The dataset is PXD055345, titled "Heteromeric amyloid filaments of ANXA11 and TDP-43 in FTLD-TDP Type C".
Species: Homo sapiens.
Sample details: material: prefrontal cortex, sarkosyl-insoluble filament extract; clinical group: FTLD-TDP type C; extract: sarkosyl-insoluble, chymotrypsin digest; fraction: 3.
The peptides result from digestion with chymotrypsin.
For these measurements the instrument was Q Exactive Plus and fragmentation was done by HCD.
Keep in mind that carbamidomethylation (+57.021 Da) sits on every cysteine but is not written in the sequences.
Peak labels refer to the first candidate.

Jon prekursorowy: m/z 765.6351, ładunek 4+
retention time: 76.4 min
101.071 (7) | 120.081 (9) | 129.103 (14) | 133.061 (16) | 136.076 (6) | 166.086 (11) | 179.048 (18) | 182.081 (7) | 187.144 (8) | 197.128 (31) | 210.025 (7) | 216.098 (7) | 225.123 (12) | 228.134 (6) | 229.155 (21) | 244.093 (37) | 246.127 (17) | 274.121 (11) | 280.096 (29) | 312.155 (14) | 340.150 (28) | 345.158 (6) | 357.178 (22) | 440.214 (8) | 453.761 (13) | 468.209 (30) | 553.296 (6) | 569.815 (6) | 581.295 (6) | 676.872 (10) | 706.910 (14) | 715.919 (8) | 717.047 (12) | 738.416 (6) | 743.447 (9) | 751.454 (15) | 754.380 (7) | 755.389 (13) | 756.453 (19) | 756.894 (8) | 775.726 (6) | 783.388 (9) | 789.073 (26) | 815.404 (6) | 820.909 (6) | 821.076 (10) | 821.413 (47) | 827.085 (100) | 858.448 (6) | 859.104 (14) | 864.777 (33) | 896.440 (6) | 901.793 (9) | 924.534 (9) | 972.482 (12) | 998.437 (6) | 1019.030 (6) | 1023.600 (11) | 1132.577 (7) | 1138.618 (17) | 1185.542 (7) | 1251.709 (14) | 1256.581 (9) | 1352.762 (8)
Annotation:
mz,ion
858.448,y7
972.482,y8 +N
717.047,y18³⁺
1132.577,y19²⁺ +D
755.389,y19³⁺
789.073,y20³⁺ +T
827.085,y21³⁺ +N
864.777,y22³⁺ +I
225.123,b2 +(pyro)-QI
340.150,b3 +D
468.209,b4 +Q
581.295,b5 +I
896.440,y15-NH3²⁺
197.128,a2
312.155,a3
440.214,a4
553.296,a5
357.178,internal IDQ
101.071,immonium Q
Top candidate: (pyro)-QIDQINTDLNLERSHAQKNENARQQL
Confidence: 0.90
Precursor mass error: -2.2 ppm
Matched intensity: 41%
Bonds covered: 9 of 25
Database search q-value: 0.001
Protein match: Myosin-9 (MYH9, P35579)
Stretches of unproven order: Q1-I2, L9-K18, E20-L26